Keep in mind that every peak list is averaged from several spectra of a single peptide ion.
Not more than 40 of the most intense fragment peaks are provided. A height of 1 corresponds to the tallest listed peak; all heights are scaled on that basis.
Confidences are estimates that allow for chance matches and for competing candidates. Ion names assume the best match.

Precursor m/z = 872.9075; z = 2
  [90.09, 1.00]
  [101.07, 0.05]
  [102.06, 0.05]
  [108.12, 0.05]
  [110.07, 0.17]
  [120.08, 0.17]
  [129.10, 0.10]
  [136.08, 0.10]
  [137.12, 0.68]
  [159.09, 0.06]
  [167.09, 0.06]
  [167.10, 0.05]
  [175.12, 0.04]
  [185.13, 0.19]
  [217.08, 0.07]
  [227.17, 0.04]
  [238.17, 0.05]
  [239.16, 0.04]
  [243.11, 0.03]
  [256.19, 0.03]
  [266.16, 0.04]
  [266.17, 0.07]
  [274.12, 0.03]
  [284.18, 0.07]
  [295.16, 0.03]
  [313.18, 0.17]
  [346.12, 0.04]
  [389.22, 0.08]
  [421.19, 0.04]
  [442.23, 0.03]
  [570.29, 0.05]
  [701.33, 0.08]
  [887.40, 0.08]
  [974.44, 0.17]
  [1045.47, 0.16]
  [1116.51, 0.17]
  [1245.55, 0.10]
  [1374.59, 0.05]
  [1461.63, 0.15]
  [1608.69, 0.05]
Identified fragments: 101.07 is Q immonium; 102.06 is E immonium; 120.08 is F immonium; 159.09 is W immonium; 185.13 is y1; 217.08 is internal SE; 256.19 is a2; 266.17 is b2-H2O; 274.12 is internal SW; 284.18 is b2; 313.18 is y2; 346.12 is internal SEE; 442.23 is y3; 570.29 is y4; 701.33 is y5; 887.40 is y6; 974.44 is y7; 1045.47 is y8; 1116.51 is y9; 1245.55 is y10; 1374.59 is y11; 1461.63 is y12; 1608.69 is y13
Candidate peptides:
  K(+8)FSEEAASWMQEQR(+10) | 99%
Molecular formula: C62[13C]12H111N15[15N]6O25S
Calculated mass: 1743.8005 Da
Backbone bonds with an ion: 13 of 13
Source protein: Chaperone SurA (surA, P0ABZ6)

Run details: Material from Escherichia coli was analysed. The experiment used HCD for fragmentation.